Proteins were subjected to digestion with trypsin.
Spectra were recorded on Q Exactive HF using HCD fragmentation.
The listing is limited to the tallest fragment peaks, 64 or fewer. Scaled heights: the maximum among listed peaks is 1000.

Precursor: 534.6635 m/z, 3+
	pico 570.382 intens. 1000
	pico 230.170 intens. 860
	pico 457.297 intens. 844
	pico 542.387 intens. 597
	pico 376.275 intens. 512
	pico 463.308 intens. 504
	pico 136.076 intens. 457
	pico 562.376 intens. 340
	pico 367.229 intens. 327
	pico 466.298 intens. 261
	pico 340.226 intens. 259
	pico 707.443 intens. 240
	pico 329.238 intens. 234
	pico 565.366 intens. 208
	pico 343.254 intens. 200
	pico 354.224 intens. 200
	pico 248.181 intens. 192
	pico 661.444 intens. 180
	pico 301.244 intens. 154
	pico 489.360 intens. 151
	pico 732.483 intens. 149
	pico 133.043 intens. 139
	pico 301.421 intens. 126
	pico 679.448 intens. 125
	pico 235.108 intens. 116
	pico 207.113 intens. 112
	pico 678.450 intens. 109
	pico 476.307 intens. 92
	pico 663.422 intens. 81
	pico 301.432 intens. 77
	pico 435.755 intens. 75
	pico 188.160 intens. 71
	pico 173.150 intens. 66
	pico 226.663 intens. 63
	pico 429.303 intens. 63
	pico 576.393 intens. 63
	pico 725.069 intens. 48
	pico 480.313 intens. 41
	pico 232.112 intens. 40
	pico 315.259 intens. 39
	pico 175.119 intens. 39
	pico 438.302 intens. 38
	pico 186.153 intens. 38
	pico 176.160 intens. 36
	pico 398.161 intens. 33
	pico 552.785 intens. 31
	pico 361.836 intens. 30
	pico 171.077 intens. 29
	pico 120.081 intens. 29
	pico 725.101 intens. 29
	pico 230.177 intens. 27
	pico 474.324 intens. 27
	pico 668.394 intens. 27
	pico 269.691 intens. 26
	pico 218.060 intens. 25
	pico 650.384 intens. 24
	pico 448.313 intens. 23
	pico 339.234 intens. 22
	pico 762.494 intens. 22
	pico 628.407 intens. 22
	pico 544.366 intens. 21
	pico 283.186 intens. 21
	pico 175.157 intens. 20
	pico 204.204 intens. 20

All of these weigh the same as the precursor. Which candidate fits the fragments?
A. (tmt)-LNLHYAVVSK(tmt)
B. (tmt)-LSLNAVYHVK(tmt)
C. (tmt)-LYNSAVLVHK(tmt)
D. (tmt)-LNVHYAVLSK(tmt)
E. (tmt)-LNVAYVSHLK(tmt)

(tmt)-LNLHYAVVSK(tmt), listed as A. Tally of matched b and y ions: 11 for A, 2 for B, 2 for C, 5 for D and 4 for E.

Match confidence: 0.99
Peaks accounted for: 136.08 immonium Y; 207.11 int. YA-CO; 230.17 whole tag; 235.11 int. YA; 315.26 a1; 343.25 b1; 354.22 b4^2; 376.28 y1; 429.30 a2; 435.76 b5^2; 457.30 b2; 463.31 y2; 542.39 a3; 544.37 y3-H2O; 562.38 y3; 570.38 b3; 661.44 y4; 679.45 a4; 707.44 b4; 732.48 y5